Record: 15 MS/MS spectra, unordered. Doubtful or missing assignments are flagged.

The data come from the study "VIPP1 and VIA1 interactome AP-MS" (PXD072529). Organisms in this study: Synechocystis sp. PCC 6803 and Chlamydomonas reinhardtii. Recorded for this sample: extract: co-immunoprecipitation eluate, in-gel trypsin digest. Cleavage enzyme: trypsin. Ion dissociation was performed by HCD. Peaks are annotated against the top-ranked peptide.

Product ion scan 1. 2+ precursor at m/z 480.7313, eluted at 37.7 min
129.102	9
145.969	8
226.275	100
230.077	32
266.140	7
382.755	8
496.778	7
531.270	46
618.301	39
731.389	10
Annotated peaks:
| m/z | ion |
|---|---|
| 531.270 | y4 |
| 266.140 | y4^2+ |
| 618.301 | y5 +S |
| 731.389 | y6 +L |
| 230.077 | b2 +DN |
Suggested sequence: DNLSPVC(+57.02)R (0.90)
Modified residues: carbamidomethylation on C7
Protein: Golgi apparatus protein 1 (CHLRE_12g512000v5, A0A2K3D2H8)

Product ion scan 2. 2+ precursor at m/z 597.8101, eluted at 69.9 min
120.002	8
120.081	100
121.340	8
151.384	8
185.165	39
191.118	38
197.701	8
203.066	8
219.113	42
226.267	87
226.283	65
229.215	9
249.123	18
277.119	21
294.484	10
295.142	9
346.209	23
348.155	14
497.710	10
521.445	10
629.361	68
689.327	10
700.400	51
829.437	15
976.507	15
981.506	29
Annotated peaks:
| m/z | ion |
|---|---|
| 346.209 | y4 |
| 629.361 | y7 +PSV |
| 700.400 | y8 +A |
| 829.437 | y9 +E |
| 976.507 | y10 +F |
| 219.113 | b2 +AF |
| 191.118 | a2 |
| 249.123 | int(FE-CO) |
| 277.119 | int(FE) |
| 295.142 | int(FF) |
| 348.155 | int(FEA) |
| 120.081 | Imm-F |
Suggested sequence: AFFEAPSVGAAK (0.90)
Modified residues: none
Protein: CP-type G domain-containing protein (CHLRE_12g533050v5, A0A2K3D4Y7)

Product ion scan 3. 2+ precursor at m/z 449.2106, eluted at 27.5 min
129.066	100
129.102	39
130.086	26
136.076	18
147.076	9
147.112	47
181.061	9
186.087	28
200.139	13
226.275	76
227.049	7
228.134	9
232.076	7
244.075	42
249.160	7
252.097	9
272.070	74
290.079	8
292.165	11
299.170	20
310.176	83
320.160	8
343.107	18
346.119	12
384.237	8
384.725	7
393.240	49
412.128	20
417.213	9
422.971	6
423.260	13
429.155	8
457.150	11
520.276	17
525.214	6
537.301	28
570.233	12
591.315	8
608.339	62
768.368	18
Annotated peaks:
| m/z | ion |
|---|---|
| 147.112 | y1 +K |
| 310.176 | y2 +Y |
| 423.260 | y3 +I |
| 537.301 | y4 +N |
| 608.339 | y5 +A |
| 768.368 | y6 +C(+57.02) |
| 290.079 | b2 +EC(+57.02) |
| 129.102 | y1-H2O |
| 130.086 | y1-NH3 |
| 292.165 | y2-H2O |
| 520.276 | y4-NH3 |
| 591.315 | y5-NH3 |
| 272.070 | b2-H2O |
| 343.107 | b3-H2O |
| 457.150 | b4-H2O |
| 570.233 | b5-H2O |
| 186.087 | int(AN) |
| 200.139 | int(NI-CO) |
| 228.134 | int(NI) |
| 232.076 | int(C(+57.02)A) |
| 299.170 | int(ANI) |
| 346.119 | int(C(+57.02)AN) |
| 136.076 | Imm-Y |
Suggested sequence: EC(+57.02)ANIYK (0.99)
Modified residues: carbamidomethylation on C2
Protein: Peptidase M24 domain-containing protein (CHLRE_13g604650v5, A8JAW4)

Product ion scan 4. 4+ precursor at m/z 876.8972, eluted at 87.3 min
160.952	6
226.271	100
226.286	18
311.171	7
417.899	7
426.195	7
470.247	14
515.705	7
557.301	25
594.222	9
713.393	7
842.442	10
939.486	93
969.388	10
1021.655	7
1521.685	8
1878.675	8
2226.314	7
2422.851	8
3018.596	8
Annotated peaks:
| m/z | ion |
|---|---|
| 557.301 | y5 |
| 713.393 | y7 +GV |
| 842.442 | y8 +E |
| 939.486 | y9 +P |
| 470.247 | y9^2+ |
| 594.222 | b5-H2O |
| 311.171 | int(PVN) |
| 426.195 | int(DPVN) |
Suggested sequence: DVM(+15.99)SYGM(+15.99)VLC(+57.02)ASDDAHGTVDPVNVPEGVPVGER (0.60)

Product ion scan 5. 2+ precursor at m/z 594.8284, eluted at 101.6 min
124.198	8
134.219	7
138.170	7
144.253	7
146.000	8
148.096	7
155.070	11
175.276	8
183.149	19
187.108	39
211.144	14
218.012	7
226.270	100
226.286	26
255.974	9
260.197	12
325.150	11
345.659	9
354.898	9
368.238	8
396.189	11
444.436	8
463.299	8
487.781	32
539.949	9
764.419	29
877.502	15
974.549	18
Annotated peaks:
| m/z | ion |
|---|---|
| 260.197 | y2 +LK |
| 764.419 | y6 |
| 877.502 | y7 +L |
| 974.549 | y8 +P |
| 487.781 | y8^2+ |
| 187.108 | a2 |
Suggested sequence: DVPLEVFELK (0.90)
Modified residues: none
Protein: Eukaryotic translation initiation factor 3 subunit B (CHLRE_03g190100v5, A8IRV6)

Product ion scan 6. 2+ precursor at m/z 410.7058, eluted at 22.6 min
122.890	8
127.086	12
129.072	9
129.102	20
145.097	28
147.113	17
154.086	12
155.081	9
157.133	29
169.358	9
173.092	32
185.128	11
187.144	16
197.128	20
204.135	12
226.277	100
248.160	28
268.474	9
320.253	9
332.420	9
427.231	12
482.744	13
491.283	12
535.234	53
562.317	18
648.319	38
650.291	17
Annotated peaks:
| m/z | ion |
|---|---|
| 147.113 | y1 +K |
| 248.160 | y2 +T |
| 535.234 | y5 +GDD |
| 648.319 | y6 +L |
| 173.092 | b2 +AT |
| 129.102 | y1-H2O |
| 155.081 | b2-H2O |
| 145.097 | a2 |
Suggested sequence: ATLGDDTK (0.98)
Modified residues: none
Protein: PB1 domain-containing protein (CHLRE_10g430501v5, A0A2K3D9U2)

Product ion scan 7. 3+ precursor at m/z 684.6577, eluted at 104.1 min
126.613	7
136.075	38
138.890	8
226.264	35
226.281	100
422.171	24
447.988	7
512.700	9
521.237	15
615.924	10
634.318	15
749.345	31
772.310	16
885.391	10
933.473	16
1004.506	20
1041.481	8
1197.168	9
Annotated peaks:
| m/z | ion |
|---|---|
| 422.171 | y3 +C(+57.02)DK |
| 521.237 | y4 +V |
| 634.318 | y5 +L |
| 749.345 | y6 +D |
| 933.473 | y8 +AI |
| 1004.506 | y9 +A |
| 772.310 | b7 |
| 885.391 | b8 +L |
| 136.075 | Imm-Y |
Suggested sequence: VEDAENNLYAAIDLVC(+57.02)DK (0.90)
Modified residues: carbamidomethylation on C16
Protein: Sigma 54 modulation/S30EA ribosomal protein C-terminal domain-containing protein (CHLRE_05g237450v5, A0A2K3DSW0)

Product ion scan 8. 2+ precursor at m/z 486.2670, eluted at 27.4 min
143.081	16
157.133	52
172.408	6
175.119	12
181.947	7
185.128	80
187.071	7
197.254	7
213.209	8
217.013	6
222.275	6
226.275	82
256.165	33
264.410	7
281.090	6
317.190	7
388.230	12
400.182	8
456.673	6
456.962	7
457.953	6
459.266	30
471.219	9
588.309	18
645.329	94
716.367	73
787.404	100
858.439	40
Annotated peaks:
| m/z | ion |
|---|---|
| 175.119 | y1 +R |
| 317.190 | y3 +AA |
| 388.230 | y4 +A |
| 459.266 | y5 +A |
| 588.309 | y6 +E |
| 645.329 | y7 +G |
| 716.367 | y8 +A |
| 787.404 | y9 +A |
| 858.439 | y10 +A |
| 185.128 | b2 +LA |
| 256.165 | b3 +A |
| 157.133 | a2 |
| 143.081 | int(AA) |
| 187.071 | int(GE) |
Suggested sequence: LAAAGEAAAAR (0.99)
Modified residues: none
Protein: Uncharacterized protein (CHLRE_03g179901v5, A0A2K3DXQ3)

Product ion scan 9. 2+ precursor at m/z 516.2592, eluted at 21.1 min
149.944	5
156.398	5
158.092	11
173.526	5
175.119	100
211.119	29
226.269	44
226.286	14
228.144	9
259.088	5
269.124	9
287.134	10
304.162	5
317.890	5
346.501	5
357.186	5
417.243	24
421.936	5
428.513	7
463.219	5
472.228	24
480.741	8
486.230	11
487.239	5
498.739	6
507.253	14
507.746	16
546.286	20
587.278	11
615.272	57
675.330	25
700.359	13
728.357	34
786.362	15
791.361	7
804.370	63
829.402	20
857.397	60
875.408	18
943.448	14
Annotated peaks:
| m/z | ion |
|---|---|
| 175.119 | y1 +R |
| 304.162 | y2 +E |
| 417.243 | y3 +I |
| 546.286 | y4 +E |
| 675.330 | y5 +E |
| 804.370 | y6 +E |
| 480.741 | y7^2+ +R |
| 228.144 | b2 +AR |
| 357.186 | b3 +E |
| 486.230 | b4 +E |
| 615.272 | b5 +E |
| 728.357 | b6 +I |
| 857.397 | b7 +E |
| 158.092 | y1-NH3 |
| 287.134 | y2-NH3 |
| 786.362 | y6-H2O |
| 943.448 | y7-NH3 |
| 472.228 | y7-NH3^2+ |
| 211.119 | b2-NH3 |
| 587.278 | a5 |
| 700.359 | a6 |
| 829.402 | a7 |
| 507.253 | prec-H2O^2+ |
| 507.746 | prec-NH3^2+ |
Suggested sequence: AREEEIER (0.99)
Modified residues: none
Protein: Eukaryotic translation initiation factor 3 subunit A (CHLRE_13g564250v5, A0A2K3CZ51)

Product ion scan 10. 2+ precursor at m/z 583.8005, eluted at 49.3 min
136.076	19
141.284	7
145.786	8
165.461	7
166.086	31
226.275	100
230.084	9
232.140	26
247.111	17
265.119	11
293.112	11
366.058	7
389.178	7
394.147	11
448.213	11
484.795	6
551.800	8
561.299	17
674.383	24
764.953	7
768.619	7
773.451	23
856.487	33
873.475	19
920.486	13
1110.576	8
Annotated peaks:
| m/z | ion |
|---|---|
| 232.140 | y2 +GR |
| 448.213 | y4 +TD |
| 561.299 | y5 +I |
| 674.383 | y6 +L |
| 773.451 | y7 +V |
| 920.486 | y8 +M(+15.99) |
| 247.111 | b2 +VM(+15.99) |
| 394.147 | b3 +M(+15.99) |
| 856.487 | y8-CH4SO |
| 551.800 | prec-CH4SO^2+ |
Suggested sequence: VM(+15.99)M(+15.99)VLITDGR (0.99)
Modified residues: oxidation on M2 and oxidation on M3
Protein: Mg-protoporphyrin IX chelatase (CHLRE_05g242000v5, A8I531)

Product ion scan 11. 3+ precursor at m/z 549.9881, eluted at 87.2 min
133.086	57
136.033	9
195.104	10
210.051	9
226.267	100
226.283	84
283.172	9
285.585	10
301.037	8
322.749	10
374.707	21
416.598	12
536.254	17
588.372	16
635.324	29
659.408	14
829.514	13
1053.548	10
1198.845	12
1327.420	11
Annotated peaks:
| m/z | ion |
|---|---|
| 588.372 | y6 |
| 659.408 | y7 +A |
| 829.514 | y9 +AV |
| 536.254 | b5 |
| 635.324 | b6 +V |
| 374.707 | b7^2+ +L |
Suggested sequence: HNVANVLAAVATGVALK (0.90)
Modified residues: none
Protein: Mur ligase central domain-containing protein (CHLRE_12g519900v5, A0A2K3D404)

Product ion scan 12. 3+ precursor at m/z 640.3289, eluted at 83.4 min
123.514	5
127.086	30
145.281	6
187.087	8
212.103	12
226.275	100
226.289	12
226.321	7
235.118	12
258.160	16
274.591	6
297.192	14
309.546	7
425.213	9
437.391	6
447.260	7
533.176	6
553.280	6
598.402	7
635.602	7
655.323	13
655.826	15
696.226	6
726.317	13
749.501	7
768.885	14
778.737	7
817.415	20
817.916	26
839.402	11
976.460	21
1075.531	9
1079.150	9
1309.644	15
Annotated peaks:
| m/z | ion |
|---|---|
| 425.213 | y3 +YSR |
| 726.317 | y5 +WD |
| 839.402 | y6 +I |
| 976.460 | y7 +H |
| 1075.531 | y8 +V |
| 1309.644 | y10 +PH |
| 655.323 | y10^2+ |
| 768.885 | y13^2+ +GGL |
| 817.415 | y14^2+ +P |
| 258.160 | a2 |
| 212.103 | int(PGG) |
| 655.826 | y10^2+ isotope |
| 817.916 | y14^2+ isotope |
Suggested sequence: VWPGGLPHVHIWDYSR (0.99)
Modified residues: none
Protein: glutamate--tRNA ligase (CHLRE_11g467547v5, A8JF35)

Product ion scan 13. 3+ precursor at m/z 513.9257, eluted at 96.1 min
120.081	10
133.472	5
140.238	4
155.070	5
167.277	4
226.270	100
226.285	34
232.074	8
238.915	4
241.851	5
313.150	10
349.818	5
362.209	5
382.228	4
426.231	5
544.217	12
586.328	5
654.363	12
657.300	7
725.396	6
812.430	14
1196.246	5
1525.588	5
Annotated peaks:
| m/z | ion |
|---|---|
| 654.363 | y6 |
| 725.396 | y7 +A |
| 812.430 | y8 +S |
| 232.074 | b2 +AC(+57.02) |
| 544.217 | b5 +PSQ |
| 657.300 | b6 +L |
| 313.150 | int(PSQ) |
| 426.231 | int(PSQL) |
| 120.081 | Imm-F |
Suggested sequence: AC(+57.02)PSQLASAFAAFAK (0.90)
Modified residues: carbamidomethylation on C2
Protein: Uncharacterized protein (CHLRE_07g338050v5, A8JCE9)

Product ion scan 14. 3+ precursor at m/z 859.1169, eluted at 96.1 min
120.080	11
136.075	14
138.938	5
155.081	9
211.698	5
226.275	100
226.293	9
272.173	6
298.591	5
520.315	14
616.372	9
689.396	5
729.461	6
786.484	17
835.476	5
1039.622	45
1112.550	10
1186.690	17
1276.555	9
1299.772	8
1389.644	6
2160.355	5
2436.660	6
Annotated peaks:
| m/z | ion |
|---|---|
| 616.372 | y6 |
| 729.461 | y7 +L |
| 786.484 | y8 +G |
| 1039.622 | y11 +PGV |
| 520.315 | y11^2+ |
| 1186.690 | y12 +F |
| 1299.772 | y13 +I |
| 1276.555 | b11 |
| 1389.644 | b12 +I |
| 155.081 | int(PG) |
| 120.080 | Imm-F |
| 136.075 | Imm-Y |
Suggested sequence: TLHPSQC(+57.02)TSTYIFPGVGLGSLIAR (0.90)
Modified residues: carbamidomethylation on C7
Protein: Uncharacterized protein (CHLRE_06g251400v5, A8HYN3)

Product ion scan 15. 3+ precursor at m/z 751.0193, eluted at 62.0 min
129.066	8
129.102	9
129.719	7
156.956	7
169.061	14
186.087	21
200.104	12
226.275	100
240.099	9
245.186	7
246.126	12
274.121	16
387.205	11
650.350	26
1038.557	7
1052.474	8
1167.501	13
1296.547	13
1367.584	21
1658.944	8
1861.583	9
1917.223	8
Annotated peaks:
| m/z | ion |
|---|---|
| 650.350 | y5 |
| 1052.474 | y8 +C(+57.02)NQ |
| 1167.501 | y9 +D |
| 1296.547 | y10 +E |
| 1367.584 | y11 +A |
| 186.087 | b2 +GQ |
| 129.102 | y1-H2O |
| 169.061 | b2-NH3 |
| 240.099 | b3-NH3 |
| 387.205 | int(LC(+57.02)I) |
Suggested sequence: GQAQLC(+57.02)ILAEDC(+57.02)NQPDYKK (0.90)
Modified residues: carbamidomethylation on C6 and carbamidomethylation on C12
Protein: 40S ribosomal protein S12 (CHLRE_04g214503v5, A8J9T0)